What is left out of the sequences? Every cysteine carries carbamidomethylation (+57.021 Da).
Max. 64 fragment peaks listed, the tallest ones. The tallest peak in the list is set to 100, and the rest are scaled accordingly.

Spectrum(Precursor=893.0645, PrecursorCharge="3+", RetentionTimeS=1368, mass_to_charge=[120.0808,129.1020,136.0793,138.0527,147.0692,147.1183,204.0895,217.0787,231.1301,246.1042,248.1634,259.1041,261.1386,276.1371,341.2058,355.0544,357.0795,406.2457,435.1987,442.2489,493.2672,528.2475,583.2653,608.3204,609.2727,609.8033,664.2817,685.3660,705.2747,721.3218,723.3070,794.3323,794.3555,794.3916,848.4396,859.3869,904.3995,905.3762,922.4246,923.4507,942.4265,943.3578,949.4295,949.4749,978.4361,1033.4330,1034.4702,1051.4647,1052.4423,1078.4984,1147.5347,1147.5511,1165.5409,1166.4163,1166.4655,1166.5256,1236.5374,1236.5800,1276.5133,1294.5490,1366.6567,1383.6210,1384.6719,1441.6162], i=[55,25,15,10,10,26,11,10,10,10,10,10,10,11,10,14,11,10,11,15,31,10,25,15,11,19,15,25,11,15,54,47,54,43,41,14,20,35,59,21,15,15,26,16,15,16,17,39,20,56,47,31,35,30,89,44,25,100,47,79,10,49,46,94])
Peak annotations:
  1236.5800 b11
  1441.6162 y13
  1166.4655 y11
  1294.5490 y12
  922.4246 y9
  1078.4984 b9
  120.0808 imm. F
  723.3070 y7
  794.3555 y8
  1383.6210 b12
  1147.5347 b10-H2O
  1276.5133 y12-H2O
  1051.4647 y10
  1165.5409 b10
  905.3762 y9-NH3
  493.2672 y5
  685.3660 b6
  129.1020 y1-H2O
  583.2653 b10²⁺
  904.3995 y9-H2O
  1052.4423 y19-NH3²⁺
  949.4749 b8
  1033.4330 y10-H2O
  721.3218 y13²⁺
  136.0793 imm. Y
  942.4265 b16²⁺
  276.1371 FQ internal
  231.1301 y2-NH3
  248.1634 y2
Peptide: KVDVDQYTESAFQDEQADDSSATK (99%)
Modifications: none; Molecular formula: C111H169N29O48; Calculated monoisotopic mass: 2676.1675 Da; Mass error: +1.6 ppm; Share of listed intensity explained: 63%; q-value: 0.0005; Residues whose order the peaks leave open: K1-Q6, Y7-T8, S20-A22, T23-K24

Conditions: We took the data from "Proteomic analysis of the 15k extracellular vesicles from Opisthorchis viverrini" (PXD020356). Source species: Opisthorchis viverrini. Sample details: material: extracellular vesicles pelleting at 15,000 g (microvesicles); extract: EV cargo (luminal) proteins. Proteins were subjected to digestion with trypsin. Recorded on TripleTOF 6600.